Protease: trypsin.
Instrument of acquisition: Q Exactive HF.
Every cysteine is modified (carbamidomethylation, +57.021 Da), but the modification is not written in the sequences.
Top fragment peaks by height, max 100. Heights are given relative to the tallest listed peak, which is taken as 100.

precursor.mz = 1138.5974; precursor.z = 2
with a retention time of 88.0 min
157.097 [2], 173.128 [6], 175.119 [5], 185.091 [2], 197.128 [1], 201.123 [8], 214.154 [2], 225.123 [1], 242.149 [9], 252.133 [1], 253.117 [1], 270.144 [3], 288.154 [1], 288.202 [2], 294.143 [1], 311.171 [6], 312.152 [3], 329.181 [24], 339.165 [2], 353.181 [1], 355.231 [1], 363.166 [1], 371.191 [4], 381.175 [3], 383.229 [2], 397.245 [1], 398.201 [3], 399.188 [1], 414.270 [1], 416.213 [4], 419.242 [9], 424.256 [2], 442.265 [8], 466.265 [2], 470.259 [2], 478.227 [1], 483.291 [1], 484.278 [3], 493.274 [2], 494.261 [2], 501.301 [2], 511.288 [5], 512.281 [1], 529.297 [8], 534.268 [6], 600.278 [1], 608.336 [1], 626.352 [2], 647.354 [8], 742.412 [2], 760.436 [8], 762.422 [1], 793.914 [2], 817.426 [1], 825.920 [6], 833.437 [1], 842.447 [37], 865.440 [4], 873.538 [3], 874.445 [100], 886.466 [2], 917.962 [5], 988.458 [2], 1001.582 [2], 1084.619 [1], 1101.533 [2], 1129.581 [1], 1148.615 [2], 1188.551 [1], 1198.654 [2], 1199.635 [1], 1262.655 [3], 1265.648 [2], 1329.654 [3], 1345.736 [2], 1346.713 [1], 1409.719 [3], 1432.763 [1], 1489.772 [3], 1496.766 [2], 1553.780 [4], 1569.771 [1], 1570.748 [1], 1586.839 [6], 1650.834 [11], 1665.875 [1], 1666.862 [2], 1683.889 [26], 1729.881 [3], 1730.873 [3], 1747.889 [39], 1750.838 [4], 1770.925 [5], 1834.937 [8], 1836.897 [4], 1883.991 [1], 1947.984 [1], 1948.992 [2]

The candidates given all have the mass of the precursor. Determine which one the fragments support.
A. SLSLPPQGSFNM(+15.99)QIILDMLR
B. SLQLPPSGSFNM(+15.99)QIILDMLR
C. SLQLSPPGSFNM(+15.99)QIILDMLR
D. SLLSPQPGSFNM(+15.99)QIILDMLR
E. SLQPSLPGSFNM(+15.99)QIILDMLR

SLQLSPPGSFNM(+15.99)QIILDMLR, labeled C. Compare the matched b and y ions: 15 for A, 19 for B, 23 for C, 17 for D and 19 for E.

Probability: 0.99
Peak assignments:
157.097	internal-SP-CO
173.128	a2+
175.119	y1+
185.091	internal-SP
201.123	b2+
214.154	internal-LQ-CO
242.149	internal-LQ
252.133	internal-PPG
288.202	y2+
311.171	b3-H2O+
312.152	b3-NH3+
329.181	b3+
339.165	internal-SPPG
355.231	internal-LQL
414.270	a4+
419.242	y3+
424.256	b4-H2O+
442.265	b4+
501.301	a5+
511.288	b5-H2O+
529.297	b5+
534.268	y4+
600.278	internal-PPGSFN
608.336	b6-H2O+
626.352	b6+
647.354	y5+
760.436	y6+
825.920	y14++
842.447	y15-CH4SO++
865.440	y15-H2O++
874.445	y15++
917.962	y16++
1001.582	y8+
1084.619	y9-CH4SO+
1129.581	p-H2O++
1148.615	y9+
1198.654	y10-CH4SO+
1262.655	y10+
1345.736	y11-CH4SO+
1409.719	y11+
1432.763	y12-CH4SO+
1489.772	y13-CH4SO+
1496.766	y12+
1553.780	y13+
1586.839	y14-CH4SO+
1650.834	y14+
1683.889	y15-CH4SO+
1729.881	y15-H2O+
1730.873	y15-NH3+
1747.889	y15+
1770.925	y16-CH4SO+
1883.991	y17-CH4SO+
1947.984	y17+
1948.992	y17+ M+1